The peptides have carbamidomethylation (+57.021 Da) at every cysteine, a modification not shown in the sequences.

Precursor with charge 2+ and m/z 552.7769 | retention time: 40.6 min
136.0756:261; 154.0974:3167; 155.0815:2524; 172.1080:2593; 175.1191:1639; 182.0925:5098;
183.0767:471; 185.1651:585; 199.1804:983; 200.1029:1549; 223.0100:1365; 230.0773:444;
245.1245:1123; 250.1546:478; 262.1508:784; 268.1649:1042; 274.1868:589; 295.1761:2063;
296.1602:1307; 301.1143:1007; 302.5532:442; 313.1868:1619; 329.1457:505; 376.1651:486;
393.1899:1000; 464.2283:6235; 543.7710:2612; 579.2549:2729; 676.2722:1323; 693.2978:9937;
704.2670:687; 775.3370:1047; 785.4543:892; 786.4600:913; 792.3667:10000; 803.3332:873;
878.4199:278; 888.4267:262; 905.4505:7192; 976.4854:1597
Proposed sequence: QAIVNDAMSR, 0.99
Theoretical neutral mass: 1103.5393 Da
Mass error: -0.1 ppm
Bonds covered: 9 of 9
From protein: Transmembrane emp24 domain-containing protein (KK1_030207, A0A151S058)
Protein positions: 167-176
Precursor neutral mass: 1103.539 Da
Residues the ladder does not order: none
Assignments: 175.1191 is y1, 262.1508 is y2, 393.1899 is y3, 464.2283 is y4, 579.2549 is y5, 693.2978 is y6, 792.3667 is y7, 905.4505 is y8, 976.4854 is y9, 200.1029 is b2, 313.1868 is b3, 245.1245 is y2-NH3, 376.1651 is y3-NH3, 676.2722 is y6-NH3, 775.3370 is y7-NH3, 888.4267 is y8-NH3, 182.0925 is b2-H2O, 183.0767 is b2-NH3, 295.1761 is b3-H2O, 296.1602 is b3-NH3, 172.1080 is a2, 543.7710 is precursor-H2O 2+, 230.0773 is int ND, 301.1143 is int NDA, 329.1457 is int VND

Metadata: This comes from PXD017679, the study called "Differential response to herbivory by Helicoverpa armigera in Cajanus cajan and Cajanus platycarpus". The sample analysed here came from Cajanus cajan. The sample: material: leaf. Cleaved with trypsin. The instrument used was Q Exactive HF.